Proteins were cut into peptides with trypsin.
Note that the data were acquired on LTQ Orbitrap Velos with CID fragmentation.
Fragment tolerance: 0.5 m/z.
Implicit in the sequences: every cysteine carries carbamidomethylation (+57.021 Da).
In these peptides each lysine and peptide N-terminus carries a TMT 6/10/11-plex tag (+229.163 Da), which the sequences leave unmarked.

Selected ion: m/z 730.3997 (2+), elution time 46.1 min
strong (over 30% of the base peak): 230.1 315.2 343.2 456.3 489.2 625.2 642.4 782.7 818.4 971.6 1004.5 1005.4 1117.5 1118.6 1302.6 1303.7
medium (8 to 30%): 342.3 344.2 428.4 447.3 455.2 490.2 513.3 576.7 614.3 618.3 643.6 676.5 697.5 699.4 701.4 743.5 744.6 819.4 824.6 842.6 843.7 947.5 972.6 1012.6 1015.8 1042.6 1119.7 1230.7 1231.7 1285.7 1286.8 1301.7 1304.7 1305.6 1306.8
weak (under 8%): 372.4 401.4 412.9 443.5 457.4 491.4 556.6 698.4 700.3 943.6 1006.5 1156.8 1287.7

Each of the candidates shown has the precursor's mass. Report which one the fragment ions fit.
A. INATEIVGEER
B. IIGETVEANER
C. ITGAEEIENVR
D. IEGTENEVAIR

(B)
How many b and y ions match? 6 for A, 16 for B, 6 for C and 4 for D.

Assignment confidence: almost certain
Ion assignments:
489.2	y4
618.3	y5
818.4	y7
947.5	y8
1004.5	y9
1117.5	y10
343.2	b1
456.3	b2
513.3	b3
642.4	b4
743.5	b5
842.6	b6
971.6	b7
1042.6	b8
1156.8	b9
1285.7	b10
699.4	y6-H2O
824.6	b6-H2O
315.2	a1
428.4	a2
614.3	a4
943.6	a7
457.4	b2 13C
490.2	y4 13C
643.6	b4 13C
744.6	b5 13C
819.4	y7 13C
843.7	b6 13C
972.6	b7 13C
1005.4	y9 13C
1118.6	y10 13C
1286.8	b10 13C